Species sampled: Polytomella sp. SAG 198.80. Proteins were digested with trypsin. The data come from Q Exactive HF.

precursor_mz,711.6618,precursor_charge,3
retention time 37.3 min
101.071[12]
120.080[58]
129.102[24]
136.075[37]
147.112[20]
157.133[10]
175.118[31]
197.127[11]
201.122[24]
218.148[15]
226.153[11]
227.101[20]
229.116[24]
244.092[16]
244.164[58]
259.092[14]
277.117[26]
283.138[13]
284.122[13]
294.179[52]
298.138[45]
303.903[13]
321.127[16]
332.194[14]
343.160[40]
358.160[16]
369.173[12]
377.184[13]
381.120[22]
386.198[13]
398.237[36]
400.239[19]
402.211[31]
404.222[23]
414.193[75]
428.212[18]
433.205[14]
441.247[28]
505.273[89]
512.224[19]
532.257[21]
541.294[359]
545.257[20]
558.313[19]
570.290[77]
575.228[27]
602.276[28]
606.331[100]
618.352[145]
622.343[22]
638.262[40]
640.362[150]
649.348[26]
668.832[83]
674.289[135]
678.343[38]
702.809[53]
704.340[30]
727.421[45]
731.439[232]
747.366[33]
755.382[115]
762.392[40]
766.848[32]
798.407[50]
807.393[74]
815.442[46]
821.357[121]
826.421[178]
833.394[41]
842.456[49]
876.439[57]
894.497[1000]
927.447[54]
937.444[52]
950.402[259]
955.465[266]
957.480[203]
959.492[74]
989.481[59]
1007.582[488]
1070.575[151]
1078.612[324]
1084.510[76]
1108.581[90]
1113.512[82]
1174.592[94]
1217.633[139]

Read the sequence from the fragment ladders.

The neutral mass of the precursor (m/z 711.6618, 3+) is 2131.964 Da.

For the y series, read from the C-terminus and start from water plus a proton (19.018):
y1 147.112: +128.094 = K
y2 244.164: +97.052 = P
y 541.294: +297.130 = a gap of unknown composition
y 640.362: +99.068 = V
y 755.382: +115.020 = D
y 826.421: +71.039 = A
y 955.465: +129.044 = E
y 1084.510: +129.045 = E
From the end of the y ladder to the whole peptide (MH+): 1048.46 = a gap of unknown composition

b-ion series, N-terminus onward, starting at 1.007 (a proton):
b 381.120: +380.113 = a gap of unknown composition
b 575.228: +194.108 = maybe P + P
b 674.289: +99.061 = V
b 821.357: +147.068 = F
b 950.402: +129.045 = E

Joining the ladders at b 950.402 and y 1084.510: 99.07 = V

Combined: {380.113}{194.108}VFEVEEADV{297.130}PK. These steps give only the mass of each gap.

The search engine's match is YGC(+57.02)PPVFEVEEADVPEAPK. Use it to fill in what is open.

YGC(+57.02) accounts for the 380.113 gap (calc. 380.115).
PP accounts for the 194.108 gap (calc. 194.106).
PEA accounts for the 297.130 gap (calc. 297.132).
The peptide's calculated mass is 2131.977 Da.

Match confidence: high
Fragment annotation:
* 541.294 = y5
* 955.465 = y9
* 950.402 = b8
* 826.421 = y8
* 640.362 = y6
* 674.289 = b6
* 821.357 = b7
* 755.382 = y7
* 570.290 = internal-PPVFE
* 1084.510 = y10
* 120.080 = immonium F
* 244.164 = y2
* 294.179 = internal-PPV
* 298.138 = internal-PEA
* 136.075 = immonium Y
* 441.247 = internal-PPVF
* 575.228 = b5
* 129.102 = y1-H2O
* 381.120 = b3
* 147.112 = y1
* 358.160 = internal-EVE
* 226.153 = y2-H2O